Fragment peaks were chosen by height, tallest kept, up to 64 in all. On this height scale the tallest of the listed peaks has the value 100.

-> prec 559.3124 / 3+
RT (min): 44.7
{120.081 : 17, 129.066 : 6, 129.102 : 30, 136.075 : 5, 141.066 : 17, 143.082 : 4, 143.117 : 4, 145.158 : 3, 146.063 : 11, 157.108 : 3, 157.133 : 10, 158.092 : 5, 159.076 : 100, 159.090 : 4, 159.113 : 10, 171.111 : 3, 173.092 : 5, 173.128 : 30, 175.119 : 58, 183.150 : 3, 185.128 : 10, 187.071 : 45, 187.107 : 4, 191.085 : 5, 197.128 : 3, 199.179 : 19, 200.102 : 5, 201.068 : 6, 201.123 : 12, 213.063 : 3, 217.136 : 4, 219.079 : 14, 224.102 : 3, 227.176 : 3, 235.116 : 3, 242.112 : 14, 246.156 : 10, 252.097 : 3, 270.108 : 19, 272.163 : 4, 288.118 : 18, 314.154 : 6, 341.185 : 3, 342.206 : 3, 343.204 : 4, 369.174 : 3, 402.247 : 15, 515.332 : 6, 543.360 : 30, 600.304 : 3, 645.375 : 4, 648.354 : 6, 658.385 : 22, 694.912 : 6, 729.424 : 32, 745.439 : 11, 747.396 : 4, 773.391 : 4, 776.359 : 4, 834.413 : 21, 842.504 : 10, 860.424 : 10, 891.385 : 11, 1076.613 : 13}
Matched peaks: y1+ at 175.119, y2+ at 246.156, y5+ at 543.360, y6+ at 658.385, y7+ at 729.424, y8+ at 842.504, y10+ at 1076.613, y12++ at 645.375, y13++ at 694.912, y14++ at 745.439, b2+ at 187.071, b3+ at 288.118, b6+ at 600.304, b8+ at 834.413, y1-H2O+ at 157.108, y1-NH3+ at 158.092, b3-H2O+ at 270.108, b4-H2O+ at 369.174, a2+ at 159.076, internal IA-CO at 157.133, internal AT at 173.092, internal TV-CO at 173.128, internal IA at 185.128, internal LI-CO at 199.179, internal TV at 201.123, internal LI at 227.176, internal PH at 235.116
Candidate sequences:
1) DATVGRPHIADALIAR 99%
Calculated mass: 1674.9166 Da
Precursor mass error: -0.7 ppm
Share of listed intensity explained: 66%
Backbone bonds with an ion: 10 of 15
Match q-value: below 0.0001
Residues whose order the peaks leave open: D1-A2, G5-R6, P7-H8, A12-I14

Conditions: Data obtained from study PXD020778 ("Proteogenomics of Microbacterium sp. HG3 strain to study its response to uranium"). The sample originates from Microbacterium sp. Sample conditions: strain: HG3. Digest: trypsin. The instrument used was Q Exactive HF.